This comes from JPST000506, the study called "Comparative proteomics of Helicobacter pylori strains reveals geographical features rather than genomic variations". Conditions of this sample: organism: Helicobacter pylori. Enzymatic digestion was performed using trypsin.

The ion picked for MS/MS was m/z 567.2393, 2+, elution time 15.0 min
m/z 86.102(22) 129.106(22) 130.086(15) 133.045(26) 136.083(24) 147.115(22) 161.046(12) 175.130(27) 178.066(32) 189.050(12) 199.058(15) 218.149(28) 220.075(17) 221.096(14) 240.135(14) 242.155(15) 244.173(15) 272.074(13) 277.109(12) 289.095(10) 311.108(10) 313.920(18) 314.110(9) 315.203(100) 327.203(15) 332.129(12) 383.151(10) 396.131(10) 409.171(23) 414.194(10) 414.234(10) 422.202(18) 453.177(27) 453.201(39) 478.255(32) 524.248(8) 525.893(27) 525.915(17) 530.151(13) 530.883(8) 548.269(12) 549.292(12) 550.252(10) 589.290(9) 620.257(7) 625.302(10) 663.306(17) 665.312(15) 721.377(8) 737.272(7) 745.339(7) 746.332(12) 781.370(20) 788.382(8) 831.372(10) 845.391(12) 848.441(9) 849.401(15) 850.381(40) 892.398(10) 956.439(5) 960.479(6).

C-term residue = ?
Lysine [K].

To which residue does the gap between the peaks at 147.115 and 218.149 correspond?
The distance between the peaks is 71.034, which fits the residue mass of alanine (A), 71.037.

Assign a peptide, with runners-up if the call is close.
C[Carbamidomethyl]QGYM[Oxidation]YPAK
How sure: 99%

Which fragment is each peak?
[(147.115, "y1"), (218.149, "y2"), (315.203, "y3"), (625.302, "y5"), (845.391, "y7"), (289.095, "b2"), (130.086, "y1-NH3"), (272.074, "b2-NH3"), (133.045, "a1")]